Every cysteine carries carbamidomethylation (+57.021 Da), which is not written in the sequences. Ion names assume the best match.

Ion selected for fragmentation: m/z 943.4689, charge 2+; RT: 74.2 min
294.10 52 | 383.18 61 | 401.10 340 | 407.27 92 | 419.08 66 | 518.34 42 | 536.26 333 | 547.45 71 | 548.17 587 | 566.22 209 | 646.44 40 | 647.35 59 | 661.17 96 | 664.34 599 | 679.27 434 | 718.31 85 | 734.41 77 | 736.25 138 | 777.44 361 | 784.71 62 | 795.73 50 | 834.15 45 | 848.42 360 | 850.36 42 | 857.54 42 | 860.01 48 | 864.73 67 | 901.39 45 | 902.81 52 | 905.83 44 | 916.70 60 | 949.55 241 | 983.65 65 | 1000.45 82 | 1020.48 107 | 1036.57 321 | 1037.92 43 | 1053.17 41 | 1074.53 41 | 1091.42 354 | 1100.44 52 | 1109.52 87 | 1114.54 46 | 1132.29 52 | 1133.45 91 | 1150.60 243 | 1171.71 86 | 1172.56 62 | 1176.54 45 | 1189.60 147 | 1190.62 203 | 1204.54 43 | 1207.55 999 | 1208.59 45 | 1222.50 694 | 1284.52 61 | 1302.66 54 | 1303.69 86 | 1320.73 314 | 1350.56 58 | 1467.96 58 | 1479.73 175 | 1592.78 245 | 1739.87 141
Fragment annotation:
294.10  y2
401.10  b4-H2O
407.27  y3
419.08  b4
518.34  y4-H2O
536.26  y4
548.17  b5-H2O
566.22  b5
646.44  y5-H2O
647.35  y5-NH3
661.17  y12^2+ or b6-H2O
664.34  y5
679.27  b6
718.31  b7-H2O
734.41  y13^2+
736.25  b7
777.44  y6
848.42  y7
850.36  b8
949.55  y8
1020.48  b10-H2O
1036.57  y9
1091.42  b11-H2O
1109.52  b11
1150.60  y10
1189.60  y11-H2O
1190.62  y11-NH3
1204.54  b12-H2O
1207.55  y11
1208.59  y11 M+1
1222.50  b12
1302.66  y12-H2O
1303.69  y12-NH3
1320.73  y12
1350.56  b13
1479.73  b14
1592.78  b15
1739.87  b16
Proposed sequence: [Formyl]-M[Oxidation]AATFIGNSTAIQELFK, probability 85%
Modifications: formylation on the N-terminus and oxidation on M1
Molecular formula: C84H132N20O27S
Calculated monoisotopic mass: 1884.9292 Da
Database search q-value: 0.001
Organism: Mus musculus
Neutral mass: 1884.923 Da

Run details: Species listed for the study: Mus musculus and Rattus norvegicus. The sample: method: Orbitrap Elite, nanoLC-MS/MS, CID top-10, positive; genotype: wild type; treatment: affinity purification with anti-GluA1-4 antibody mix. Proteolysis: trypsin. Precursor fragmentation: CID. Low-resolution MS/MS; allow 0.5 m/z on fragment masses.